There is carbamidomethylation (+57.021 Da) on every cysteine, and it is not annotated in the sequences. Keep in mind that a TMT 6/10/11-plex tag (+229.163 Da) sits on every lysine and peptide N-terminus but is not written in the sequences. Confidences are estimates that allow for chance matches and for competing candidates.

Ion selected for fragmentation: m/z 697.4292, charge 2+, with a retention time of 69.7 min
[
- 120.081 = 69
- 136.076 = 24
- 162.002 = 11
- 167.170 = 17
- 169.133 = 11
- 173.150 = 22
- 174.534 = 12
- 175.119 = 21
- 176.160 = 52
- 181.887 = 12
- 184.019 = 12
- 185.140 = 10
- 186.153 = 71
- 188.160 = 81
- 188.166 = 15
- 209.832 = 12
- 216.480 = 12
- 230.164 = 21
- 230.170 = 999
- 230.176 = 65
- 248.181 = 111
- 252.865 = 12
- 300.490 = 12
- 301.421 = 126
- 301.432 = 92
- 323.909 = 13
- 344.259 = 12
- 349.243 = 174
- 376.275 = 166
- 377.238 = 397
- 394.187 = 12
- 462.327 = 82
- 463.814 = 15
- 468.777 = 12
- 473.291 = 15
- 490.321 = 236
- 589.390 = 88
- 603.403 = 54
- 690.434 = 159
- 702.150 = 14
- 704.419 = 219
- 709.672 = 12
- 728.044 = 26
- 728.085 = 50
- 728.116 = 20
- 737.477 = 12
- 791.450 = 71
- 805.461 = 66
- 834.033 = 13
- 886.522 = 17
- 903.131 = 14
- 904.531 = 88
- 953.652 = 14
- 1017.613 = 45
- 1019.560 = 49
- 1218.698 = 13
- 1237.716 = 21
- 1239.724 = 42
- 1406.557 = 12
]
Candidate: FLVDSINK, 55%; alternatively FIVDSLNK, 45%
The sequence fits with Ile and with Leu.
Measured neutral mass: 1392.844 Da
Fragment assignments for the leading candidate: 376.275 (y1), 603.403 (y3), 690.434 (y4), 805.461 (y5), 1017.613 (y7), 377.238 (b1), 490.321 (b2), 589.390 (b3), 704.419 (b4), 791.450 (b5), 904.531 (b6), 473.291 (y2-NH3), 886.522 (b6-H2O), 349.243 (a1), 462.327 (a2), 120.081 (imm F), 230.170 (whole tag)

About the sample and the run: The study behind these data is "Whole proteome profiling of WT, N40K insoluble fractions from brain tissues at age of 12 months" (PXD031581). This sample is of Mus musculus origin. Sample conditions: run type: fraction series; material: hippocampus; time: 12 months of age; extract: RIPA-insoluble fraction (8 M urea, 2% SDS); tmt mix: wild type and N40K transgenic; fraction: 33. The digesting enzyme was trypsin. Fragment spectra were generated by HCD and measured on Q Exactive HF.